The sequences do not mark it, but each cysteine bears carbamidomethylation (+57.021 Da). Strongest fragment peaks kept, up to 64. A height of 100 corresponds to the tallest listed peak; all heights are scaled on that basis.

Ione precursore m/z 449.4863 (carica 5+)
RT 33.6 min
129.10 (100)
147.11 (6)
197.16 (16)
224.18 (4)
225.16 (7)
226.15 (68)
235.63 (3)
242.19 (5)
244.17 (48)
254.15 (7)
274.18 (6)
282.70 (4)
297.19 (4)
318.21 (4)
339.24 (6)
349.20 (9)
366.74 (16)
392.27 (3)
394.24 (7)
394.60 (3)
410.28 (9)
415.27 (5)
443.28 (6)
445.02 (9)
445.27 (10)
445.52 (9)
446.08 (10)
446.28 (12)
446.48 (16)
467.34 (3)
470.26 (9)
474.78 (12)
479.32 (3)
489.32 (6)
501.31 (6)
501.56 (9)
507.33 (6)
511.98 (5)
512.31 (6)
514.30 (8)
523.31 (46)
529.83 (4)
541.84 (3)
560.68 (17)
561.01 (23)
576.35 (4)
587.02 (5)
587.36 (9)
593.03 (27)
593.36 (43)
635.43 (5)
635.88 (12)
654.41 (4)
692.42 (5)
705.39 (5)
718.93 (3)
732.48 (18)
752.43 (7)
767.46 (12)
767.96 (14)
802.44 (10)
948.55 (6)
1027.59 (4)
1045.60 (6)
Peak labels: 147.11 y1 +K, 244.17 y2 +P, 470.26 y4 +PE, 235.63 y4++, 752.43 y7 +GPK, 948.55 y9 +PV, 474.78 y9++, 1045.60 y10 +P, 523.31 y10++, 349.20 y10+++, 587.36 y11++ +K, 635.88 y12++ +P, 692.42 y13++ +L, 560.68 y16+++ +PAK, 593.03 y17+++ +P, 242.19 b2 +KL, 339.24 b3 +P, 467.34 b4 +K, 282.70 b5++ +P, 732.48 b7 +PA, 366.74 b7++, 129.10 y1-H2O, 226.15 y2-H2O, 1027.59 y10-H2O, 514.30 y10-H2O++, 224.18 b2-H2O, 225.16 b2-NH3, 274.18 b5-NH3++, 446.08 p-NH3^5, 254.15 int PVG, 297.19 int PAK, 394.24 int KPPA, 410.28 int PAKL, 507.33 int PPAKL, 576.35 int PKPPVG, 635.43 int PAKLPK, 446.28 p-NH3^5 M+1, 446.48 p-NH3^5 M+2, 561.01 y16+++ M+1, 593.36 y17+++ M+1
Peptide: KLPKPPAKLPKPPVGPKPEPK, probability 99%
Chemical formula: C108H183N27O24
Calculated mass: 2242.3929 Da
Mass error: +1.0 ppm
Cleavages seen: 14 of 20
Protein: Signal-transducing adaptor protein 2 (STAP2, Q9UGK3)
Neutral mass: 2242.395 Da
Order not fixed by the main ion series: K1-L2, P6-A7, P13-V14, G15-K17, P18-E19

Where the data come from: The sample was prepared from Homo sapiens. Digested with trypsin. The peptide ions were fragmented by HCD.